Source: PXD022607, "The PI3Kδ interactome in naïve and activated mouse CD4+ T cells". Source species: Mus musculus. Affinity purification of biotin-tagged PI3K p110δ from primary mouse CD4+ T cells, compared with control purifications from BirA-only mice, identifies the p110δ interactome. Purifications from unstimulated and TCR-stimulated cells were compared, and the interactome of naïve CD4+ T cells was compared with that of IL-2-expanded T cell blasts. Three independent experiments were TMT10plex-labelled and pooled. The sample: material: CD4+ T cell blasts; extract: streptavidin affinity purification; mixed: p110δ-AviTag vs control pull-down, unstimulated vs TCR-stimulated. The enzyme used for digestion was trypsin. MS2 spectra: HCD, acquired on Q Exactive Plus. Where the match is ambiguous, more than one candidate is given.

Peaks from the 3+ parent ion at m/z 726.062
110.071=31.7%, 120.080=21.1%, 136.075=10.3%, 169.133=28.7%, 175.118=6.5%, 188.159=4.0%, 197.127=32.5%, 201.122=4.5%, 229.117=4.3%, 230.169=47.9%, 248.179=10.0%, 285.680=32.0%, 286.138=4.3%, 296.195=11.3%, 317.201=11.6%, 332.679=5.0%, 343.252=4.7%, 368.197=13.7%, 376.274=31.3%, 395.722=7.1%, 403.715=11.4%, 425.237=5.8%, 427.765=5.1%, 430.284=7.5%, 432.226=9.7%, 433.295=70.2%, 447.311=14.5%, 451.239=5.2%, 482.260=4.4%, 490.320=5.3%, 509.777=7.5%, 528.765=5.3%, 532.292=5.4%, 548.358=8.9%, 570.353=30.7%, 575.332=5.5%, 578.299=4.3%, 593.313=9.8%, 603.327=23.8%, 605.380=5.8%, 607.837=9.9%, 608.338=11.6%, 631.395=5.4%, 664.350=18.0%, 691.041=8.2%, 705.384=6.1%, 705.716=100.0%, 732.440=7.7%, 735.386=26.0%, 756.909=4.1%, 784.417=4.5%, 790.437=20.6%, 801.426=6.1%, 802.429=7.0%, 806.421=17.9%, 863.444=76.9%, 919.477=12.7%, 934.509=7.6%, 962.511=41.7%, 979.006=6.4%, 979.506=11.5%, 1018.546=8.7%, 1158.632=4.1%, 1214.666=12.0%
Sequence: [TMT6plex]-SIM[Dioxidation]AAAGVPVVEGYHGK[TMT6plex] - probable
Modified residues: a TMT 6/10/11-plex tag on the N-terminus, dioxidation on M3 and a TMT 6/10/11-plex tag on K17
Backbone bonds with an ion: 14 of 16
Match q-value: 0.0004
Order not shown by the fragments: P9-V10, G13-Y14
Peak annotations:
| m/z | ion |
|---|---|
| 376.274 | y1 |
| 433.295 | y2 |
| 570.353 | y3 |
| 285.680 | y3++ |
| 790.437 | y5 |
| 395.722 | y5++ |
| 919.477 | y6 |
| 1018.546 | y7 |
| 509.777 | y7++ |
| 1214.666 | y9 |
| 607.837 | y9++ |
| 317.201 | b1 |
| 430.284 | b2 |
| 593.313 | b3 |
| 664.350 | b4 |
| 735.386 | b5 |
| 806.421 | b6 |
| 863.444 | b7 |
| 962.511 | b8 |
| 1158.632 | b10 |
| 451.239 | y6-H2O++ |
| 169.133 | internal-VP-CO |
| 197.127 | internal-VP |
| 201.122 | internal-VE-CO |
| 229.117 | internal-VE |
| 286.138 | internal-VEG |
| 296.195 | internal-VPV |
| 425.237 | internal-PVVE |
| 482.260 | internal-PVVEG |
| 110.071 | imm. H |
| 136.075 | imm. Y |
| 230.169 | intact tag |
| 608.338 | y9++ M+1 |